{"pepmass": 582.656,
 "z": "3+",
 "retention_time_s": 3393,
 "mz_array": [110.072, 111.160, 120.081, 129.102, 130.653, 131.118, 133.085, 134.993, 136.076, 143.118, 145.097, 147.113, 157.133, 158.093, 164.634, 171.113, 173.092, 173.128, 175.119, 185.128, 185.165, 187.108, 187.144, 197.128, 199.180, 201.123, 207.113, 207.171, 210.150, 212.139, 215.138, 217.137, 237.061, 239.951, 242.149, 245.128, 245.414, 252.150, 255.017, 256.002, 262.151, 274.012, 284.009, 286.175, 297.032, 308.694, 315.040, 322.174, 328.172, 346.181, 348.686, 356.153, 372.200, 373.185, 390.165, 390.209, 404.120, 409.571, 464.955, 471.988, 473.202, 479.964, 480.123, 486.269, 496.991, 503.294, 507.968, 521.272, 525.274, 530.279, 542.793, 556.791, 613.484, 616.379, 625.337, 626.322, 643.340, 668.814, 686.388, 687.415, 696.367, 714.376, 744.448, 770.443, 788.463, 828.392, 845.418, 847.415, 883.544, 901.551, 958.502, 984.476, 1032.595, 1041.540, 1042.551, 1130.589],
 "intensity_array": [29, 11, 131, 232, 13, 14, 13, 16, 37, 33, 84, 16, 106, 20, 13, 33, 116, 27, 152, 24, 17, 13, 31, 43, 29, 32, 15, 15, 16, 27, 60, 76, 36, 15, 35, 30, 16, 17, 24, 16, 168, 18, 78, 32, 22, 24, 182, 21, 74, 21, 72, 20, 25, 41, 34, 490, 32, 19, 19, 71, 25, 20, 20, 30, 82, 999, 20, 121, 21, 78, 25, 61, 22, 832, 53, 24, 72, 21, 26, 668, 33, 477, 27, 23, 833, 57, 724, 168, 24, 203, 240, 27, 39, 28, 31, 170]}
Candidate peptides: {"KLGDQTAMITAILQSR": 0.99}
Modifications: none
Matched intensity: 79%
Bond coverage: 10 of 15
Species: Homo sapiens
Assignments: 143.118 -> int(LG-CO), 145.097 -> int(TA-CO), 157.133 -> int(AI-CO), 158.093 -> y1-NH3, 171.113 -> int(LG), 173.092 -> int(TA), 175.119 -> y1, 185.128 -> int(AI), 187.144 -> int(IT-CO), 197.128 -> int(IT-H2O), 215.138 -> int(IT), 242.149 -> int(LQ), 252.150 -> y4²⁺, 262.151 -> y2, 286.175 -> int(ITA), 308.694 -> y5²⁺, 322.174 -> b6²⁺, 328.172 -> int(MIT-H2O), 346.181 -> int(MIT), 348.686 -> b7-H2O²⁺, 372.200 -> y3-H2O, 373.185 -> y3-NH3, 390.209 -> y3, 486.269 -> y4-NH3, 503.294 -> y4, 521.272 -> b10-H2O²⁺, 530.279 -> b10²⁺, 556.791 -> b11-H2O²⁺, 616.379 -> y5, 643.340 -> b6, 686.388 -> a7, 687.415 -> y6, 696.367 -> b7-H2O, 714.376 -> b7, 788.463 -> y7, 828.392 -> b8-NH3, 845.418 -> b8, 901.551 -> y8, 958.502 -> b9, 1032.595 -> y9, 1041.540 -> b10-H2O, 1042.551 -> b10-H2O 13C, 1130.589 -> b11

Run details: The sample was sourced from Homo sapiens. Ions fragmented via HCD.